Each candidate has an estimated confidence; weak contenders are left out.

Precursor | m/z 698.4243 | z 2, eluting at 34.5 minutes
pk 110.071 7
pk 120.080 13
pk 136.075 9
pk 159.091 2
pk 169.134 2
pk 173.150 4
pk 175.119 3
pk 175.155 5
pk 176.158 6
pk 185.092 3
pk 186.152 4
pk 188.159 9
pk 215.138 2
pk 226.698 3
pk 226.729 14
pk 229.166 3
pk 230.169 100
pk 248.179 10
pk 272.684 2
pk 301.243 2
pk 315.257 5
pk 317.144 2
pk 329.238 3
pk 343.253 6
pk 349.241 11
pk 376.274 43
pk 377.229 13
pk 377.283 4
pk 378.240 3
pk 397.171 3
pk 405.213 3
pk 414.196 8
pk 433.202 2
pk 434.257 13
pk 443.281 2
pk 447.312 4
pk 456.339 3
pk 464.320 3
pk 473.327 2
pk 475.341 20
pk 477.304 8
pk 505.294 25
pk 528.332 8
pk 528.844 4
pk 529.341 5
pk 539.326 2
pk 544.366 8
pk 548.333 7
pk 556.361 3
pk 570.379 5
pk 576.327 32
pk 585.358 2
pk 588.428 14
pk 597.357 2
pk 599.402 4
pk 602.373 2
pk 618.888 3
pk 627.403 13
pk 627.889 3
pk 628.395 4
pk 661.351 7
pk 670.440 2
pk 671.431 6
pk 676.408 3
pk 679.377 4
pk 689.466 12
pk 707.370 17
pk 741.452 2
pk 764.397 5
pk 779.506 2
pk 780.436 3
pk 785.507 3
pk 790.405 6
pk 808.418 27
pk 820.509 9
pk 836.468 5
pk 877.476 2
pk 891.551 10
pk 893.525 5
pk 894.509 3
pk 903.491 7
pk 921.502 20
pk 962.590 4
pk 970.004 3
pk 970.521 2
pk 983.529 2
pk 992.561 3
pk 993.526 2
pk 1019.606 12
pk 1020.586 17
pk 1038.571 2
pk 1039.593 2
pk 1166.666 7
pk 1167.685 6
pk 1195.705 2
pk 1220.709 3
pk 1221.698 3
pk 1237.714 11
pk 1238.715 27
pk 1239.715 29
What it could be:
1) (+229.16)-FGAAMTLVK(+229.16) (99%)
Modifications: a TMT 6/10/11-plex tag on the N-terminus and a TMT 6/10/11-plex tag on K9; Precursor mass error: -1.5 ppm; Backbone bonds with an ion: 8 of 8; Source protein: Glycolipid transfer protein 1 (GLTP1, O22797); Organism: Arabidopsis thaliana; Neutral mass: 1394.834 Da; Residues whose order the peaks leave open: none
Peak assignments:
  120.080 Imm-F
  215.138 TL internal
  230.169 whole tag
  349.241 a1
  376.274 y1
  377.283 y1 M+1
  434.257 b2
  475.341 y2
  477.304 a3
  505.294 b3
  548.333 a4
  576.327 b4
  588.428 y3
  679.377 a5
  689.466 y4
  707.370 b5
  790.405 b6-H2O
  808.418 b6
  820.509 y5
  891.551 y6
  903.491 b7-H2O
  921.502 b7
  962.590 y7
  1019.606 y8

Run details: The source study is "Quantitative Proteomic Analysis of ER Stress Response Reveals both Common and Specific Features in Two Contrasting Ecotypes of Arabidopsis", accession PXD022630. The sample was taken from Arabidopsis thaliana. Conditions of this sample: material: whole seedlings. Digested with trypsin. The instrument in this experiment was Q Exactive; ions were fragmented by HCD.